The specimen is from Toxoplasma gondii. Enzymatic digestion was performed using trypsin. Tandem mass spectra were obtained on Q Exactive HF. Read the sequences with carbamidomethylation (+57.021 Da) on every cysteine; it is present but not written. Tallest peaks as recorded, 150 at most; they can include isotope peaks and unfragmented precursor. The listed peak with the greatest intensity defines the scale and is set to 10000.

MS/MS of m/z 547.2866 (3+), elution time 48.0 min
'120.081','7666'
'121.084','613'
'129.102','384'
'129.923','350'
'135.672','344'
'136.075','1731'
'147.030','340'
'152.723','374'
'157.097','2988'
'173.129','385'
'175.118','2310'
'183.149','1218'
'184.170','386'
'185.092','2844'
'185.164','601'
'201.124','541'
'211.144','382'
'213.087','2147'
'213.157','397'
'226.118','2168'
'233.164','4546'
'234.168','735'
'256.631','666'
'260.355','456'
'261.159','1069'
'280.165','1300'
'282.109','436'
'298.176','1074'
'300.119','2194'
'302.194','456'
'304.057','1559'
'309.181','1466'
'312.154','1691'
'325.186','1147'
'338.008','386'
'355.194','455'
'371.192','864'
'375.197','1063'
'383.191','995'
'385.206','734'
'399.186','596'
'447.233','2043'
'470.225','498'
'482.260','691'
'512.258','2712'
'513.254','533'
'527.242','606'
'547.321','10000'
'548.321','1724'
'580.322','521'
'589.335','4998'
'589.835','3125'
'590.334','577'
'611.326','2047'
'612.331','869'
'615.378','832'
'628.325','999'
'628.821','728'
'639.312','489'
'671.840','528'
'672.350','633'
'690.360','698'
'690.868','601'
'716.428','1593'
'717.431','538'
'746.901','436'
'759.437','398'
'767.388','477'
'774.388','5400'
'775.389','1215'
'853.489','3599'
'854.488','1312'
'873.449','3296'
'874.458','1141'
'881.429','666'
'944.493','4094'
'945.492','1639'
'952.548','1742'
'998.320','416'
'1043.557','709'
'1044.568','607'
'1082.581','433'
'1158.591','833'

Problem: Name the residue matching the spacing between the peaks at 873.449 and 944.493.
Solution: The interval measures 71.044 and matches alanine (A), residue mass 71.037.

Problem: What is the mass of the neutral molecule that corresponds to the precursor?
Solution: The calculation (m/z − 1.00728) × 3 returns 1638.838 Da.

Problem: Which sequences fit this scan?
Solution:
1) SPISPDVAVYVHAER (0.99)

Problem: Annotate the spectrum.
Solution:
136.075	imm Y
157.097	a2
175.118	y1
185.092	b2
256.631	y4++
280.165	b3-H2O
282.109	int. SPD-H2O
298.176	b3
300.119	int. SPD
312.154	int. PDV
375.197	y3
383.191	int. PDVA
385.206	b4
399.186	int. SPDV
482.260	b5
512.258	y4
611.326	y5
612.331	y5 isotope
628.325	y11++
628.821	y11++ isotope
671.840	y12++
767.388	b8
774.388	y6
775.389	y6 isotope
873.449	y7
874.458	y7 isotope
944.493	y8
945.492	y8 isotope
1043.557	y9
1044.568	y9 isotope
1158.591	y10